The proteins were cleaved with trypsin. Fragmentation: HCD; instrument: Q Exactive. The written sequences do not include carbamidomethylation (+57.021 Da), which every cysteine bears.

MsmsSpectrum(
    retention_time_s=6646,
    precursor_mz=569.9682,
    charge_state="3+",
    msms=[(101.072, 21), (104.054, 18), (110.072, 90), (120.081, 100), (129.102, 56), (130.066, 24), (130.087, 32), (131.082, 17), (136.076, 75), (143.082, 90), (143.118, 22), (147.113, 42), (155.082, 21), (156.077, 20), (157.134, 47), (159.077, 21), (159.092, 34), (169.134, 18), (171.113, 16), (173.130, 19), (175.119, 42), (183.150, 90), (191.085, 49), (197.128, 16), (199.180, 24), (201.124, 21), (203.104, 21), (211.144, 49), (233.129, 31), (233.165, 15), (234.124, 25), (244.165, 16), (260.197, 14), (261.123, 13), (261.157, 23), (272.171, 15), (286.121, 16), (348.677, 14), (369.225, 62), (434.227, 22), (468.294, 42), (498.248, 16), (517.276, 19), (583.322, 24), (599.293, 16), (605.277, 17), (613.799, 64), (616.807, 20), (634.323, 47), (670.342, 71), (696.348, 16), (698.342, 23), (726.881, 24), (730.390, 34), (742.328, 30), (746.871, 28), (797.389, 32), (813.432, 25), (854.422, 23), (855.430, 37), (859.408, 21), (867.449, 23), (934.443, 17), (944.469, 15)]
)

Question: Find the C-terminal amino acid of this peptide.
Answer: R, that is, arginine.

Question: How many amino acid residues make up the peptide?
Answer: Length: 16 residues.

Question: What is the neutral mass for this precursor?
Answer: From (m/z − 1.00728) × 3 we get 1706.883 Da.

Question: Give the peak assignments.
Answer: 175.119 = y1 +R, 272.171 = y2 +P, 369.225 = y3 +P, 468.294 = y4 +V, 583.322 = y5 +D, 730.390 = y6 +F, 867.449 = y7 +H, 434.227 = y7^2, 613.799 = y11^2, 726.881 = y13^2 +LL, 517.276 = y14^3 +P, 159.077 = b2 +AS, 670.342 = b13^2, 131.082 = a2, 101.072 = Q immonium, 110.072 = H immonium, 120.081 = F immonium

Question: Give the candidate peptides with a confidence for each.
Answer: ASPLLSGSQHFDVPPR (99%)